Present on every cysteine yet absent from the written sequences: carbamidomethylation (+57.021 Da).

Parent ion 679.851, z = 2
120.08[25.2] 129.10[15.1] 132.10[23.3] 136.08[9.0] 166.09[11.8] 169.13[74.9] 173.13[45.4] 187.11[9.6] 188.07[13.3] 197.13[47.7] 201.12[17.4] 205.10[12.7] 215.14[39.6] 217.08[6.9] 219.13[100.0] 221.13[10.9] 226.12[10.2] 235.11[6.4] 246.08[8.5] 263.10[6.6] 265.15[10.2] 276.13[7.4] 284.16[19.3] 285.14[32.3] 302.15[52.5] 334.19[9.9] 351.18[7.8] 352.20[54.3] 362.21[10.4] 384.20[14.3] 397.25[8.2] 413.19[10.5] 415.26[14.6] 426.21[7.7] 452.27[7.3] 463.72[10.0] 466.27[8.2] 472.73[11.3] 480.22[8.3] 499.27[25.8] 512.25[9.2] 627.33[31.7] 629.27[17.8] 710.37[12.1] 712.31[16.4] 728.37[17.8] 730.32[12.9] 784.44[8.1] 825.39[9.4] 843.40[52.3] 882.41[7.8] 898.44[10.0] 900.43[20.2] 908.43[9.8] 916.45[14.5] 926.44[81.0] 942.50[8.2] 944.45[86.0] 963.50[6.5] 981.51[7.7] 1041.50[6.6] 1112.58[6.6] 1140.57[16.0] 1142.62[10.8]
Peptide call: TIHFQTDTPVSL 99%
Modifications: none
Monoisotopic mass: 1357.6878 Da
Intensity explained: 63%
Cleavages seen: 10 of 11
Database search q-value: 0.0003
Precursor neutral mass: 1357.687 Da
Residues whose order the peaks leave open: T1-I2
Peak identities: y1 (132.10); y2 (219.13); y4 (415.26); b2 (215.14); b3 (352.20); b4 (499.27); b5 (627.33); b6 (728.37); b7 (843.40); b8 (944.45); b8++ (472.73); b9 (1041.50); b10 (1140.57); y2-H2O (201.12); y4-H2O (397.25); b2-H2O (197.13); b3-H2O (334.19); b6-H2O (710.37); b7-H2O (825.39); b8-H2O (926.44); b8-H2O++ (463.72); b9-H2O++ (512.25); a8 (916.45); a10 (1112.58); int(VS) (187.11); int(TD) (217.08); int(FQ) (276.13); int(PVS) (284.16); int(HF) (285.14); int(HFQ) (413.19); imm. F (120.08)

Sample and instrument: Organism(s): Caenorhabditis elegans. The study asks whether the disordered C-terminal domain of the synaptonemal complex protein SYP-4 carries phosphorylation sites that regulate meiotic crossovers in C. elegans. HA-tagged SYP-4 was immunoprecipitated from meiotic nuclei of synchronised young adults (three biological replicates; two trypsin-digested, one chymotrypsin-digested) and analysed for phosphosites. There are no treatment or genotype comparisons. Recorded for this sample: strain: syp-4::ha(ie29); gfp::cosa-1(meIs8); genotype: HA-tagged SYP-4, GFP-tagged COSA-1; material: meiotic nuclei from germline; time: young adult (48 hours after L1); medium: peptone-enriched nematode growth medium with E. coli OP50; treatment: bait: anti-HA antibody (SYP-4::HA); extract: anti-HA immunoprecipitation, in-gel digestion. The peptides result from digestion with chymotrypsin.